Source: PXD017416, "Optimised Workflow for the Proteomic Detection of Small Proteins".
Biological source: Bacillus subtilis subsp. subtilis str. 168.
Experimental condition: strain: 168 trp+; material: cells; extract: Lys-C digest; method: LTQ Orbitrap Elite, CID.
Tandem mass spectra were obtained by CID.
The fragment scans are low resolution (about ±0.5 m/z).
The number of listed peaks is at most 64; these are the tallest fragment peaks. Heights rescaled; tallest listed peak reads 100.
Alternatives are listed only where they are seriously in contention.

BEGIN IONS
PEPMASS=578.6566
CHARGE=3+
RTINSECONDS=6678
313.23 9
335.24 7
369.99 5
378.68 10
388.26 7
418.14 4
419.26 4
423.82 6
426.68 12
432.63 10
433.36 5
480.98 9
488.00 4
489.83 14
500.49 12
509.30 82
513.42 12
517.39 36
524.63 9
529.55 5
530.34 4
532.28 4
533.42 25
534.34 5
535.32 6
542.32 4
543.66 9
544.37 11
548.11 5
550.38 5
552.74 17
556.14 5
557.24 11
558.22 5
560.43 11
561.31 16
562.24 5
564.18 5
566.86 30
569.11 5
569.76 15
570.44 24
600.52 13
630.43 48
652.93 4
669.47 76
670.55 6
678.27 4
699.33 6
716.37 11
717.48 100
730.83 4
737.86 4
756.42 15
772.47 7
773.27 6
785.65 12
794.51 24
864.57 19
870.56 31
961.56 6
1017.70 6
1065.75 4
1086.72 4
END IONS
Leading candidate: (+43.01)-IRSIGVSNFSLEQLK
Assignment confidence: 80%
Competing matches: another sequence or form - 20%
Measured neutral mass: 1732.948 Da
What each peak is:
ion	m/z
y3	388.26
y4	517.39
y5	630.43
y6	717.48
y7	864.57
y7^2	432.63
y8^2	489.83
y9	1065.75
y9^2	533.42
b2	313.23
b4	513.42
b5	570.44
b6	669.47
b6^2	335.24
b7	756.42
b7^2	378.68
b8	870.56
b9	1017.70
b9^2	509.30
b10^2	552.74
b13^2	737.86
b14^2	794.51
y8-NH3	961.56
y8-H2O^2	480.98
b11-H2O^2	600.52
b14-H2O^2	785.65
b6 M+1	670.55